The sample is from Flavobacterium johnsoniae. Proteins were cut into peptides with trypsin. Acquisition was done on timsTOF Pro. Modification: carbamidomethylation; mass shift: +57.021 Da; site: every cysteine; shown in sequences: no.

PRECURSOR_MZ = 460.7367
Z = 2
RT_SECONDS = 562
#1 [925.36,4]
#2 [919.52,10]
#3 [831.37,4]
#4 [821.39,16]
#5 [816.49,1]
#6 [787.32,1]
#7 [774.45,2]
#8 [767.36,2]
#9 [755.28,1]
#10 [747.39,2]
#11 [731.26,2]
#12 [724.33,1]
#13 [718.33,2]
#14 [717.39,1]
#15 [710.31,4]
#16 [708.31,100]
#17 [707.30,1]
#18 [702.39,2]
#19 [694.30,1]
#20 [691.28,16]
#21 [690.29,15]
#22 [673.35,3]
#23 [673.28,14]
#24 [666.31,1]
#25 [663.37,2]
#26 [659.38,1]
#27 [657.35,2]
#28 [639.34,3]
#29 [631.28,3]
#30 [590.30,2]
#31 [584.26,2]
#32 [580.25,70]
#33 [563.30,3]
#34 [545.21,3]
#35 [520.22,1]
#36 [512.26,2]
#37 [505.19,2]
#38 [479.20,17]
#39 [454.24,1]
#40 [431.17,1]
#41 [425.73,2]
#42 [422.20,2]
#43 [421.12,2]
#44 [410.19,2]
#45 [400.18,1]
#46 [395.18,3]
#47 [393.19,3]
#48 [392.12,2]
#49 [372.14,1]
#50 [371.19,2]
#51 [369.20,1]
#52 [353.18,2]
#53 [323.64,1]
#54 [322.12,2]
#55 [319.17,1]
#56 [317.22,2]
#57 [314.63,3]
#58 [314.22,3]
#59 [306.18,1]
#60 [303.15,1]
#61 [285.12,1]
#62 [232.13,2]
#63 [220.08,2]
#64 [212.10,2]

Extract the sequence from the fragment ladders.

The 2+ precursor ion, m/z 460.7367, has neutral mass 919.459 Da.

y ladder (C-terminus first), start = water + proton (19.018):
y? 319.17: +300.15 = unidentified residues
y? 479.20: +160.03 = C(+57.02)
y? 580.25: +101.05 = T
y? 708.31: +128.06 = Q
y? 821.39: +113.08 = L/I
Going from the last y ion to the whole peptide (MH+): 99.08 = V

Putting the steps together: VLQTC[300.15 Da]. This is not a full sequence. L is written for L/I.

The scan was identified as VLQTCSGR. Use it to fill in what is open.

300.15 Da is SGR, whose residues add up to 300.155.
Peptide mass: 919.455 Da (calculated).

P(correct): 99%
Interpreted peaks: 319.17 (y3+), 479.20 (y4+), 580.25 (y5+), 690.29 (y6-H2O+), 691.28 (y6-NH3+), 708.31 (y6+), 821.39 (y7+)